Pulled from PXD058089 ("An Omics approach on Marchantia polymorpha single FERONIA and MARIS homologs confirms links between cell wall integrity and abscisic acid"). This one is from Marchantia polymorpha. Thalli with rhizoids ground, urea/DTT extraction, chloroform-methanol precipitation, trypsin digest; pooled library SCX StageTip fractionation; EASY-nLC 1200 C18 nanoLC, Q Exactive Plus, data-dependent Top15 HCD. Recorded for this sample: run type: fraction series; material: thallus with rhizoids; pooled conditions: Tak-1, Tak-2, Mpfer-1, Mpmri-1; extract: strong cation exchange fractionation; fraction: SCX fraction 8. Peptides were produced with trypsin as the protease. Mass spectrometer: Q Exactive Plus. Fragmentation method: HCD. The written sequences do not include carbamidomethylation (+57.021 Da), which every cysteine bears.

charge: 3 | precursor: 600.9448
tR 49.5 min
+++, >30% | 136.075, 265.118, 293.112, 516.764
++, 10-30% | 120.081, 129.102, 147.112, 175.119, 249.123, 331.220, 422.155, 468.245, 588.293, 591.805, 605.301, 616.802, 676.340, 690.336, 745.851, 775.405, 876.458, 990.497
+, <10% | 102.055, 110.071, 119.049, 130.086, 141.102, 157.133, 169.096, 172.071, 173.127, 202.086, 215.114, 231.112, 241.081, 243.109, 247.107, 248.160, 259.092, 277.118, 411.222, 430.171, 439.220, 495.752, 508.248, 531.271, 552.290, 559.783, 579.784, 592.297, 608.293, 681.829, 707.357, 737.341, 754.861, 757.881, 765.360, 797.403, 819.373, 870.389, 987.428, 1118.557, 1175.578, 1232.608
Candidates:
#1 YEEFGGGANTVAHGYTK [secure, 99%]
Modifications: none; Molecular formula: C80H113N21O27; Calculated monoisotopic mass: 1799.8115 Da; Error: +0.6 ppm; Explained intensity: 78%; Backbone bonds with an ion: 16 of 16; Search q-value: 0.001; Protein's organism: Marchantia polymorpha; Order taken from the database: none
Annotated peaks: 102.06: imm. E; 110.07: imm. H; 120.08: imm. F; 129.10: y1-H2O; 130.09: y1-NH3; 136.08: imm. Y; 147.11: y1; 172.07: internal GGG; 241.08: internal EE-H2O; 243.11: internal GAN; 248.16: y2; 249.12: internal EF-CO; 259.09: internal EE; 265.12: a2; 277.12: internal EF; 293.11: b2; 411.22: y3; 422.16: b3; 468.25: y4; 495.75: y9^2+; 531.27: y10^2+; 559.78: y11^2+; 579.78: y12-NH3^2+; 588.29: y12^2+; 605.30: y5; 608.29: y13-NH3^2+; 616.80: y13^2+; 676.34: y6; 681.83: y14-NH3^2+; 690.34: y14^2+; 745.85: y15-H2O^2+; 754.86: y15^2+; 775.41: y7; 819.37: y16^2+; 876.46: y8; 990.50: y9; 1118.56: y11; 1175.58: y12; 1232.61: y13